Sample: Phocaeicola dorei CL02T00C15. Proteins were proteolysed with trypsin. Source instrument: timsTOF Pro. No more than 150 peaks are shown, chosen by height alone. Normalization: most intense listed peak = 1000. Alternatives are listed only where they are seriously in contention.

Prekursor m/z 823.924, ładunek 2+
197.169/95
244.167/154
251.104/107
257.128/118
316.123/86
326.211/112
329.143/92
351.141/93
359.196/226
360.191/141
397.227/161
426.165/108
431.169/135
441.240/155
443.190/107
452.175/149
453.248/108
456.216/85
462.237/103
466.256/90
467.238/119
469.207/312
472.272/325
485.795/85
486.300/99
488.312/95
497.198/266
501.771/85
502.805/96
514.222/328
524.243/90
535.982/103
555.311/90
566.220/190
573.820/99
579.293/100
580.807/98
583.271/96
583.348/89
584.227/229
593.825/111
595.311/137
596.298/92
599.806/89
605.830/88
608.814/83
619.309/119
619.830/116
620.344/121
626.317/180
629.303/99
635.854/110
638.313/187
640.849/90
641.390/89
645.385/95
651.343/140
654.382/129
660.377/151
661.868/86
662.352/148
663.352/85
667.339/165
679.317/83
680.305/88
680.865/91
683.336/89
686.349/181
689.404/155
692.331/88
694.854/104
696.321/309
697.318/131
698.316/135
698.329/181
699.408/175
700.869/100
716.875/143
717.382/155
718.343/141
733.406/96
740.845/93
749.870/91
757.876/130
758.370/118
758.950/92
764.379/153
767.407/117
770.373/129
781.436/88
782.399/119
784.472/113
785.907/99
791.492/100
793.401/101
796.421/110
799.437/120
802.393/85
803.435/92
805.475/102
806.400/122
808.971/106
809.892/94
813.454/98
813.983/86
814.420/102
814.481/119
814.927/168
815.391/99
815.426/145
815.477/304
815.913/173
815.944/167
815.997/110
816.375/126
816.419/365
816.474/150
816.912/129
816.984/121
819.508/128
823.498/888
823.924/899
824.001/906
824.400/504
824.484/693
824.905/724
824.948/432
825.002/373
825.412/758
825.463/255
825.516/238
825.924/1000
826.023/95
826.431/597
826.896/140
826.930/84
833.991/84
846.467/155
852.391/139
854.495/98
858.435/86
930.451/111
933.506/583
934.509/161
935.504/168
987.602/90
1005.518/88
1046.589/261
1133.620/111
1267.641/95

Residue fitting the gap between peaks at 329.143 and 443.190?
The two peaks differ by 114.047; this matches asparagine (N), residue mass 114.043.

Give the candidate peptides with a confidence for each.
VDNNASISFNIIDPK
Confidence: confident

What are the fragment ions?
244.167 (y(2)+) | 329.143 (b(3)+) | 359.196 (y(3)+) | 426.165 (b(4)-NH3+) | 443.190 (b(4)+) | 462.237 (internal-ISFN) | 472.272 (y(4)+) | 497.198 (b(5)-NH3+) | 514.222 (b(5)+) | 584.227 (b(6)-NH3+) | 593.825 (y(11)-H2O++) | 651.343 (y(12)-NH3++) | 696.321 (b(7)-H2O+) | 697.318 (b(7)-H2O+ 13C) | 699.408 (y(6)+) | 716.875 (y(13)++) | 717.382 (y(13)++ 13C) | 814.927 (p-H2O++) | 815.426 (p-H2O++ 13C) | 823.924 (p++) | 846.467 (y(7)+) | 933.506 (y(8)+) | 934.509 (y(8)+ 13C) | 935.504 (y(8)+ 13C2) | 1046.589 (y(9)+) | 1133.620 (y(10)+)

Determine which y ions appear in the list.
y2, y3, y4, y6, y7, y8, y9, y10 and y13.

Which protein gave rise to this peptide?
Uncharacterized protein (CE91St7_15300, A0A076IMU6), residues 81 to 95; the same sequence is also encoded elsewhere (other genes: 1).